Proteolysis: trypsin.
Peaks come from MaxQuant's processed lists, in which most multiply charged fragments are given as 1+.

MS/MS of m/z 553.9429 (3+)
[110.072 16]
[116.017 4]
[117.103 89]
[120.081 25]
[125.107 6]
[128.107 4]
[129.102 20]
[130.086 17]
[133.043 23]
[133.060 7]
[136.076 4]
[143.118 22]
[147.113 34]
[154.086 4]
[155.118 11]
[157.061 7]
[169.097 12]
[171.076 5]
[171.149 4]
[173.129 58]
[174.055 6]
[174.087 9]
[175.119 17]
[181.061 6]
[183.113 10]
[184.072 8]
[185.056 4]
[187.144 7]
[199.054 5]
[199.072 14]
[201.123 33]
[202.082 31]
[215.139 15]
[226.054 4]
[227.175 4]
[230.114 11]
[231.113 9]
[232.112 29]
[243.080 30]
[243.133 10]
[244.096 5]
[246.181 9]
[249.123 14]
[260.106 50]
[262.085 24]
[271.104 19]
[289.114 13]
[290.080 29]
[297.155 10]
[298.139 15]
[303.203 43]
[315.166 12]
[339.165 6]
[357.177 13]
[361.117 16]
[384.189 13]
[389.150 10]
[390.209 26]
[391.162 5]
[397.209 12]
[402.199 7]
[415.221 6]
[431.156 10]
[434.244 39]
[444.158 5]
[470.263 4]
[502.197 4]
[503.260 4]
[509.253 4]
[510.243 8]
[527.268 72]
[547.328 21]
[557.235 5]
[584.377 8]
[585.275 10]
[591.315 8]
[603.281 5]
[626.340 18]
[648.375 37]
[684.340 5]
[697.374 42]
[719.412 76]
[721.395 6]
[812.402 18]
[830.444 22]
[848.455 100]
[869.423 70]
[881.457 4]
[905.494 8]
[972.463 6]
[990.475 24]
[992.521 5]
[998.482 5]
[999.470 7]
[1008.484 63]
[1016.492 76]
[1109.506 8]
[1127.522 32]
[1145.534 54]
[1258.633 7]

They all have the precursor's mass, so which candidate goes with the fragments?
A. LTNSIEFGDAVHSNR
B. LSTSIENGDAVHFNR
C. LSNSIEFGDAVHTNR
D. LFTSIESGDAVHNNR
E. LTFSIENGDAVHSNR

Chosen: C (LSNSIEFGDAVHTNR).

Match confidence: secure, 99%
Fragment assignments: imm. H (110.072), imm. F (120.081), a2 (173.129), y1 (175.119), b2-H2O (183.113), b2 (201.123), int SNS-H2O (271.104), int SNS (289.114), b3-H2O (297.155), b3-NH3 (298.139), b3 (315.166), b4-H2O (384.189), y3 (390.209), int FGDA (391.162), b4 (402.199), y4-H2O (509.253), y4-NH3 (510.243), y4 (527.268), y5 (626.340), y6 (697.374), y7 (812.402), y8 (869.423), y9-H2O (998.482), y9-NH3 (999.470), y9 (1016.492), y10-H2O (1127.522), y10 (1145.534)